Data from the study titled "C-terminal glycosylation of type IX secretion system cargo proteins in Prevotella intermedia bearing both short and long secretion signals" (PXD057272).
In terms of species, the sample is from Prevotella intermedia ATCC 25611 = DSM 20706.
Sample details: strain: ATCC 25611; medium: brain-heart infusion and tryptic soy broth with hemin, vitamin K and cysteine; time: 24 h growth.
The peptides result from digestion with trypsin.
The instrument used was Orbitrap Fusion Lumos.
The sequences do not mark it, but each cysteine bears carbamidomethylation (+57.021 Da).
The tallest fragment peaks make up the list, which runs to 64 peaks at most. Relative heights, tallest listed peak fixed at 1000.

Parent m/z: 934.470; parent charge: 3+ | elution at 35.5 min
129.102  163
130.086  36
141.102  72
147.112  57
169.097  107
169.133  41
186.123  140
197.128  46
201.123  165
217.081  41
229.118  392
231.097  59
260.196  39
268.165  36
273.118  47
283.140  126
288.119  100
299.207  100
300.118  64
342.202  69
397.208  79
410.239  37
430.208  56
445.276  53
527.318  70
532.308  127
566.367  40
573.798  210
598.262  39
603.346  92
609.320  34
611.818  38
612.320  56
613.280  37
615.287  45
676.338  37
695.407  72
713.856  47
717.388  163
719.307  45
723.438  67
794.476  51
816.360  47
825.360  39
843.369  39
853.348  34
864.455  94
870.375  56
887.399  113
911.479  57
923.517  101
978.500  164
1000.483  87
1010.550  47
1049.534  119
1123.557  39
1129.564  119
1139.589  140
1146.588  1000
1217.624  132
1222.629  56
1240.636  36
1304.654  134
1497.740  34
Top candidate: VELGKPVAESETEGASAPANFNASNAIK - firm, 99%
Bond coverage: 22 of 27
Measured neutral mass: 2800.388 Da
Stretches of unproven order: V1-E2, G4-K5, P6-V7, E13-G14, N25-A26
Identified fragments:
129.102  163 [y1-H2O]
130.086  36 [y1-NH3]
141.102  72 [internal AP-CO]
147.112  57 [y1]
169.097  107 [internal AP]
169.133  41 [internal PV-CO]
186.123  140 [internal GK]
197.128  46 [internal PV]
201.123  165 [a2]
217.081  41 [internal ES]
229.118  392 [b2]
231.097  59 [internal ET]
260.196  39 [y2]
268.165  36 [internal PVA]
273.118  47 [internal NAS]
283.140  126 [internal PAN]
288.119  100 [internal AES]
299.207  100 [internal LGK]
300.118  64 [?]
342.202  69 [b3]
397.208  79 [internal PVAE]
410.239  37 [?]
430.208  56 [internal PANF]
445.276  53 [y4]
527.318  70 [b5]
532.308  127 [y5]
566.367  40 [?]
573.798  210 [y11++]
598.262  39 [?]
603.346  92 [y6]
609.320  34 [y12++]
611.818  38 [b12-H2O++]
612.320  56 [b12-H2O++ M+1]
613.280  37 [internal PVAESE]
615.287  45 [internal PANFNA]
676.338  37 [b13-H2O++]
695.407  72 [?]
713.856  47 [b14++]
717.388  163 [y7]
719.307  45 [?]
723.438  67 [b7]
794.476  51 [b8]
816.360  47 [?]
825.360  39 [?]
843.369  39 [?]
853.348  34 [?]
864.455  94 [y8]
870.375  56 [?]
887.399  113 [?]
911.479  57 [?]
923.517  101 [b9]
978.500  164 [y9]
1000.483  87 [?]
1010.550  47 [b10]
1049.534  119 [y10]
1123.557  39 [?]
1129.564  119 [y11-NH3]
1139.589  140 [b11]
1146.588  1000 [y11]
1217.624  132 [y12]
1222.629  56 [b12-H2O]
1240.636  36 [b12]
1304.654  134 [y13]
1497.740  34 [b15]